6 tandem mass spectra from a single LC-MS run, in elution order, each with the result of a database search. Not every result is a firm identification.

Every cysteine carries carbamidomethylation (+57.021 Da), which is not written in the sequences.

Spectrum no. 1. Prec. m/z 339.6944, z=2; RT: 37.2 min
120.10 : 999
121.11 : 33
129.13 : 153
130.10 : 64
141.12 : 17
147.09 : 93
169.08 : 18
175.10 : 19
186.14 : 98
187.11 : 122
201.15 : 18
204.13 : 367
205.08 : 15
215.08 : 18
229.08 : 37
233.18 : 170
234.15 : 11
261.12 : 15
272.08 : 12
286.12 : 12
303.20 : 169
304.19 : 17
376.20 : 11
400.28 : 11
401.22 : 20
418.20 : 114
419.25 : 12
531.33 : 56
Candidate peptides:
  FLGAGLT	medium, 80%
Ions assigned:
233.18 → y_2 or a_2
401.22 → y_5-NH3
418.20 → y_5
419.25 → y_5 13C

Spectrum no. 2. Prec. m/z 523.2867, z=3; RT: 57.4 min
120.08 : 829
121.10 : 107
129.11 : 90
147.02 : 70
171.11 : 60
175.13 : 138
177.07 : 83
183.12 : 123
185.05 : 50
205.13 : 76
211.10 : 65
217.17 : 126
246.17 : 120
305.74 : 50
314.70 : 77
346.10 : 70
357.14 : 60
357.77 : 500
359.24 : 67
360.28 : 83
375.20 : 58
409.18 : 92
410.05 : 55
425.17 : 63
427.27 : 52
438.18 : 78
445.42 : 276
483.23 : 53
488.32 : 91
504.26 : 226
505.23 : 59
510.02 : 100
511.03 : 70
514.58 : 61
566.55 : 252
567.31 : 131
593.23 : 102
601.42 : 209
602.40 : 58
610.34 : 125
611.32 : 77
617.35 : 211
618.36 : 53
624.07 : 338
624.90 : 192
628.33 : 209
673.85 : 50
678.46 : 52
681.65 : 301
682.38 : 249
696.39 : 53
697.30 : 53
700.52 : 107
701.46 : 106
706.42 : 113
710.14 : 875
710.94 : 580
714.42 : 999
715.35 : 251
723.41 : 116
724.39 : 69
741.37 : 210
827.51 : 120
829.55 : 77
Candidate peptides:
  EGKGANALLPLEEAR	high, 99%
Ions assigned:
175.13 → y_1
246.17 → y_2
314.70 → b_7++
357.77 → y_6++
375.20 → y_3
425.17 → b_5-H2O
504.26 → y_4
505.23 → y_4 13C
610.34 → b_7-H2O
617.35 → y_5
628.33 → b_7
682.38 → y_13-H2O++
696.39 → y_6-H2O
714.42 → y_6
715.35 → y_6 13C
723.41 → b_8-H2O
741.37 → b_8
827.51 → y_7

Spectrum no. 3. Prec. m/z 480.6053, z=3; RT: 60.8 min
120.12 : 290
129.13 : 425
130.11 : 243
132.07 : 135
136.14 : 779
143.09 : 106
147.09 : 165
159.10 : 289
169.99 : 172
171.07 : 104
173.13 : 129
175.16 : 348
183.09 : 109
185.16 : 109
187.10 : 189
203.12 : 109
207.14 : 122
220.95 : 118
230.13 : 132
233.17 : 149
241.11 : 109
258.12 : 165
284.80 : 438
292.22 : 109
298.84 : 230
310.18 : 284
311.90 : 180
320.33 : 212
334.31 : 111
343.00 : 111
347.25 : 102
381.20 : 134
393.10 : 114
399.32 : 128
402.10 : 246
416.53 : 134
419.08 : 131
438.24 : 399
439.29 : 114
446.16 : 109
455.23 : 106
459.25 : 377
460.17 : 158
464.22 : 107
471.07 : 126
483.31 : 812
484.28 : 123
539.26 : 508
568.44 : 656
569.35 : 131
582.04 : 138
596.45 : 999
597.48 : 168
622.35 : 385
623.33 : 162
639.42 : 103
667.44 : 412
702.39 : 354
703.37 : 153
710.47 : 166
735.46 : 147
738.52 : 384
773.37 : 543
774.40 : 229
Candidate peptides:
  VRLNLAAYTGAYK	high, 99%
Ions assigned:
136.14 → immonium Y
147.09 → y_1
185.16 → b_3++
292.22 → y_2-H2O
298.84 → b_5++
310.18 → y_2
334.31 → b_6++
381.20 → y_3
438.24 → y_4
439.29 → y_4 13C
483.31 → b_4
484.28 → b_4 13C
539.26 → y_5
596.45 → b_5
597.48 → b_5 13C
667.44 → b_6
702.39 → y_6
703.37 → y_6 13C
738.52 → b_7
773.37 → y_7
774.40 → y_7 13C

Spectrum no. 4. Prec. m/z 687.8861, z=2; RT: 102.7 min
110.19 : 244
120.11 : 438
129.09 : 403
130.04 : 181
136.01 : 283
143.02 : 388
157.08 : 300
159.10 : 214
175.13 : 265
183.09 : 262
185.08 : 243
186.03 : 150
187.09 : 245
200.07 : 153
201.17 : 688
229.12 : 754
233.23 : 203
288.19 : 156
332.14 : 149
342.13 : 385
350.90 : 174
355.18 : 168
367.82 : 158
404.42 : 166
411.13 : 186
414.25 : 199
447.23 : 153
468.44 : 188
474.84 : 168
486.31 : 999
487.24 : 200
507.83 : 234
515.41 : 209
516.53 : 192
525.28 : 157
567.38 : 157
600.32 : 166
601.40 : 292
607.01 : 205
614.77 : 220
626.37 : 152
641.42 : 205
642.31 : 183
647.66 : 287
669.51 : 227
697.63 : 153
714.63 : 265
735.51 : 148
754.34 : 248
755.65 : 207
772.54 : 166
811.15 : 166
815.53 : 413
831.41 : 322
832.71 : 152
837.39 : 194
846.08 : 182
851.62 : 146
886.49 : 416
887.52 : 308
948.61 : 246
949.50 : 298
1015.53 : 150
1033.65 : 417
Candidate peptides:
  DLLFATLDPTLR	high, 99%
Ions assigned:
120.11 → immonium F
157.08 → y_1-H2O
175.13 → y_1
201.17 → a_2
229.12 → b_2
288.19 → y_2
342.13 → b_3
486.31 → y_4
487.24 → y_4 13C
601.40 → y_5
815.53 → y_7
886.49 → y_8
1015.53 → y_9-H2O
1033.65 → y_9

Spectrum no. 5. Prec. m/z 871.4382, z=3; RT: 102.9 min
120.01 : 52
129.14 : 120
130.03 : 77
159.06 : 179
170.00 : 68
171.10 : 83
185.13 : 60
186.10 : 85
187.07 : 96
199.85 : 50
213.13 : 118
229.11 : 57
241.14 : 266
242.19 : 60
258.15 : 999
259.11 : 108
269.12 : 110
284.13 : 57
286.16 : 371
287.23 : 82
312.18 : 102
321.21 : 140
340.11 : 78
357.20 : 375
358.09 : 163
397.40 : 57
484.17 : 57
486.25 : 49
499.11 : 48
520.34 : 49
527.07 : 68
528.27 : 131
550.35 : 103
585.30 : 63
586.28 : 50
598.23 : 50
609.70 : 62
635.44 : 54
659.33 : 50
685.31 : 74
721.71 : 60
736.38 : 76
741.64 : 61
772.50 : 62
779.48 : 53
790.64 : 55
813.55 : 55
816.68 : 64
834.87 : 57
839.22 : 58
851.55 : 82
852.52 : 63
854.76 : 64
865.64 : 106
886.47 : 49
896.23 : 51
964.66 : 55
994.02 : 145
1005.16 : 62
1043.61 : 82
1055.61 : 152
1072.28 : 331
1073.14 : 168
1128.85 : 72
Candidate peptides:
  WVALGVDYEMAGKDLIDSVTQSSK	high, 99%
Ions assigned:
129.14 → y_1-H2O
159.06 → immonium W
258.15 → a_2
269.12 → b_2-NH3
286.16 → b_2
321.21 → y_3
357.20 → b_3
550.35 → y_5
736.38 → y_7
790.64 → y_15++
851.55 → y_8
865.64 → prec-H2O+++
886.47 → b_8-H2O
964.66 → y_9
994.02 → y_18++
1043.61 → y_19++
1072.28 → y_20++

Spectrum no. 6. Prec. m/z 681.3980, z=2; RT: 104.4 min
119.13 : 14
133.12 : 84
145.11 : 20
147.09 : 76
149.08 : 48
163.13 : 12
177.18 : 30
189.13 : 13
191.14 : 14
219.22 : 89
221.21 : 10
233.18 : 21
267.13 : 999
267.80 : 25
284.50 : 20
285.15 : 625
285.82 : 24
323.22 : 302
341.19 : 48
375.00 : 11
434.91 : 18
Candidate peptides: unassigned

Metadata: Species listed for the study: Rhizobium sp. Leaf68 and Sphingomonas sp. Leaf257. enzyme=trypsin. The peptide ions were fragmented by HCD; the mass spectrometer was Orbitrap Fusion. The fragment scans are low resolution (about ±0.5 m/z).